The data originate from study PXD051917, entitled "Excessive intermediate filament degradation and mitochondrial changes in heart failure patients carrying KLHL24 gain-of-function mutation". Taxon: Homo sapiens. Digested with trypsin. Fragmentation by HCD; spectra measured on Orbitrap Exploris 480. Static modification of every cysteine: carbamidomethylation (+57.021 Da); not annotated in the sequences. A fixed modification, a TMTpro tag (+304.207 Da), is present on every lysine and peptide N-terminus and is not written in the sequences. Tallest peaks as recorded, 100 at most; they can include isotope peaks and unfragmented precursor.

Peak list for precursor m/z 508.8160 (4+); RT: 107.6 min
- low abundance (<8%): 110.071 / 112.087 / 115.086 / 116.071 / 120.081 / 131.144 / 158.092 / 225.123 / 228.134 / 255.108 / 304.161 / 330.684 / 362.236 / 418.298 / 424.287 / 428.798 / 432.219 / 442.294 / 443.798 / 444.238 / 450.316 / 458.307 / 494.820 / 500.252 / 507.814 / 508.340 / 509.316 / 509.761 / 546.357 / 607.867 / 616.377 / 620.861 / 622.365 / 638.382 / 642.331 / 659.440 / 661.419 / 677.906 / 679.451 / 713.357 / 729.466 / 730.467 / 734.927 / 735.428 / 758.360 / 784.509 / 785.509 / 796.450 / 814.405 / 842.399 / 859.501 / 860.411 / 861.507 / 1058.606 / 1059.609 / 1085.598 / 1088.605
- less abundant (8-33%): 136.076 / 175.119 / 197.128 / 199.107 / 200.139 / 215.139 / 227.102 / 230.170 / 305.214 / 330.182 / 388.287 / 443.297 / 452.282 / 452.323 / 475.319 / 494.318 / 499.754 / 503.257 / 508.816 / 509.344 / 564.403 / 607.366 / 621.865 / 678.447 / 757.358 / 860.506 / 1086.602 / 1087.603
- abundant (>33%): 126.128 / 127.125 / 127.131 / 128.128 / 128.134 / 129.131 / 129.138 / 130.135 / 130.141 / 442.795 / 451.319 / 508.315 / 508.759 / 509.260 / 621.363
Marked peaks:
mz,ion
451.319,y1
564.403,y2
678.447,y3
452.282,b1
442.795,b2++
621.363,b5++
677.906,b6++
734.927,b7++
661.419,y3-NH3
424.287,a1
508.816,precursor++++
120.081,imm F
305.214,whole tag
126.128,tag reporter
127.125,tag reporter
127.131,tag reporter
128.128,tag reporter
128.134,tag reporter
129.131,tag reporter
129.138,tag reporter
130.135,tag reporter
130.141,tag reporter
131.144,tag reporter
443.297,b2++ M+1
443.798,b2++ M+2
452.323,y1 M+1
621.865,b5++ M+1
622.365,b5++ M+2
679.451,y3 M+1
735.428,b7++ M+1
Best hit: FKMPEINIK (prob. 99%)
Molecular formula: C76[13C]21H161N15[15N]6O22S; Calculated mass: 2031.2372 Da; Share of listed intensity explained: 59%; Bonds covered: 6 of 8; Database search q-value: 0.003; Protein match: Neuroblast differentiation-associated protein AHNAK (AHNAK, Q09666); Taxon: Homo sapiens; Precursor neutral mass: 2031.235 Da; Order taken from the database: M3-E5